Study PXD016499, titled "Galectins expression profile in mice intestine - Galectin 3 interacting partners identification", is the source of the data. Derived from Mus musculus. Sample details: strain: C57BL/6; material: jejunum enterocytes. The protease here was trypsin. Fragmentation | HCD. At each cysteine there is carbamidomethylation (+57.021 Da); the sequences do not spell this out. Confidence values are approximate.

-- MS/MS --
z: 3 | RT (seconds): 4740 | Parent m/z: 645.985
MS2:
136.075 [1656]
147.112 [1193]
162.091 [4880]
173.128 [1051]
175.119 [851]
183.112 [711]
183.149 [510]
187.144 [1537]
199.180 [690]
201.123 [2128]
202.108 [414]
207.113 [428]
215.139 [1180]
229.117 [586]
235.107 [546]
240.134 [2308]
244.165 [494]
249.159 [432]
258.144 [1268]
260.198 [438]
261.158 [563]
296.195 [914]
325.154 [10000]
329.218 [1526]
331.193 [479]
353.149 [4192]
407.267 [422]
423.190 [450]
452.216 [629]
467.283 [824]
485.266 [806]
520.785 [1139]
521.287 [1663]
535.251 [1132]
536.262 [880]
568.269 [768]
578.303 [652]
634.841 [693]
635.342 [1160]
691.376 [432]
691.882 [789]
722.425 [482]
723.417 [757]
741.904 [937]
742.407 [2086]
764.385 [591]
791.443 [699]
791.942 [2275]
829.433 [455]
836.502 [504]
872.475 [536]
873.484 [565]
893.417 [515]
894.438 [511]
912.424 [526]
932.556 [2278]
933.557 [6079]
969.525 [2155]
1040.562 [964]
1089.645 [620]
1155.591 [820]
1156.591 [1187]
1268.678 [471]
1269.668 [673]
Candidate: SHTLEFQSLEDLIM[+15.9949]EK [90%]
Intensity explained: 7%; From protein: LRAT domain containing 1 (Lratd2, D3YXJ5); Protein positions: 239-254; Precursor neutral mass: 1934.933 Da
Marked peaks: y1 at 147.112 | y2-H2O at 258.144 | y3 at 423.190 | b5 at 568.269 | y6 at 764.385 | y7-CH4SO at 829.433 | y7 at 893.417 | b8-H2O at 912.424